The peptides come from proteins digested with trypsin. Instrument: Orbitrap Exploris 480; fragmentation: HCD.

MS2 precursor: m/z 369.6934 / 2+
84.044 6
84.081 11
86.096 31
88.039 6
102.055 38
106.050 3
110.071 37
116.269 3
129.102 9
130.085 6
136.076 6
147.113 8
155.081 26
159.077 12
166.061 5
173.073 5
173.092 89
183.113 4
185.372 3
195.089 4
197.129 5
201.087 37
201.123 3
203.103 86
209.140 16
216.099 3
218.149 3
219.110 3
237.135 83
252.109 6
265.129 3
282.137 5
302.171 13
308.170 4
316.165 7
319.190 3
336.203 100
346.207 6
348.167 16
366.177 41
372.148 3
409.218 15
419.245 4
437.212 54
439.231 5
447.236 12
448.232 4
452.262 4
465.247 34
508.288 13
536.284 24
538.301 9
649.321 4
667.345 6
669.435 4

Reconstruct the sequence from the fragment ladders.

The 2+ precursor at m/z 369.6934 corresponds to a neutral mass of 737.372 Da.

y fragments, read from the C-terminus, starting with one water and one proton (19.018):
y1 106.050: +87.032 = S
y2 203.103: +97.053 = P
y3 302.171: +99.068 = V
y4 439.231: +137.060 = H
y5 538.301: +99.070 = V
y6 667.345: +129.044 = E
How far from the last y ion to MH+? 71.03 = A

b ions read from the N-terminal end; the starting point is a proton (1.007):
b2 201.087: +200.080 = a gap that could be A + E
b4 437.212: +236.125 = a gap that could be H + V
b5 536.284: +99.072 = V
Gap between the last b ion and the whole peptide (MH+, less water): 184.08 = a gap that could be P + S

The match is AEVHVPS (calculated mass 737.371 Da).

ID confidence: 99%
Ion assignments: y1 = 106.050, y2 = 203.103, y3 = 302.171, y4 = 439.231, y5 = 538.301, y6 = 667.345, b2 = 201.087, b4 = 437.212, b4^2+ = 219.110, b5 = 536.284, y1-18 = 88.039, y6-18 = 649.321, b6-18^2+ = 308.170, a2 = 173.092, a4 = 409.218, a5 = 508.288, VP internal = 197.129, VH-28 internal = 209.140, VH internal = 237.135, VHV internal = 336.203, EVH-18 internal = 348.167, EVH internal = 366.177, EVHV internal = 465.247, E-18 immonium = 84.044, E immonium = 102.055, H immonium = 110.071